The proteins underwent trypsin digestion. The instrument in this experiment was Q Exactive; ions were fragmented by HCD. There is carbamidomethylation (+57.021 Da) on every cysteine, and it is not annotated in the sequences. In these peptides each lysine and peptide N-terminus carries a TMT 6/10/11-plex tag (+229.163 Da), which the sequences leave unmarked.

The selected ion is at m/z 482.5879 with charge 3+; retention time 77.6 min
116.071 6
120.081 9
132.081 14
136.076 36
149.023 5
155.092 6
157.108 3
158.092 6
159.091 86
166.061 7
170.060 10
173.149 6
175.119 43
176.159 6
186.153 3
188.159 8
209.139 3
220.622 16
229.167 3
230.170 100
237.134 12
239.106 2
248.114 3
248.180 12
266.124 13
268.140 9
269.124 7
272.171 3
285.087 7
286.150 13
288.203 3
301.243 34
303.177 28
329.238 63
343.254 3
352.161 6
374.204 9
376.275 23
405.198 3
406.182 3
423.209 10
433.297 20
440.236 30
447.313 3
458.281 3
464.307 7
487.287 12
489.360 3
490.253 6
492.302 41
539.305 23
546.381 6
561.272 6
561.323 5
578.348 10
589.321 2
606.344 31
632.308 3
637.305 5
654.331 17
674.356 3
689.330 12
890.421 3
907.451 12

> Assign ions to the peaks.
Imm-Y at 136.08; y1-H2O at 157.11; y1-NH3 at 158.09; Imm-W at 159.09; y1 at 175.12; int(VH-CO) at 209.14; y3(2+) at 220.62; intact tag at 230.17; int(VH) at 237.13; int(HQ) at 266.12; y2-NH3 at 286.15; a1 at 301.24; y2 at 303.18; b1 at 329.24; int(DVH) at 352.16; y3-NH3 at 423.21; y3 at 440.24; a2 at 464.31; b2 at 492.30; y4 at 539.31; a3 at 578.35; b3-NH3 at 589.32; b3 at 606.34; y5-NH3 at 637.31; y5 at 654.33; b5-NH3 at 890.42; b5 at 907.45

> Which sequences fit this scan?
VYNWDVHQR, confident

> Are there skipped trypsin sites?
None were missed.

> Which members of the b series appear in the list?
b1, b2, b3 and b5.

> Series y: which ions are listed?
y1, y2, y3, y4 and y5.

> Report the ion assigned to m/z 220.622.
The peak at m/z 220.622 is y3(2+): the last 3 residues (HQR), charge 2+.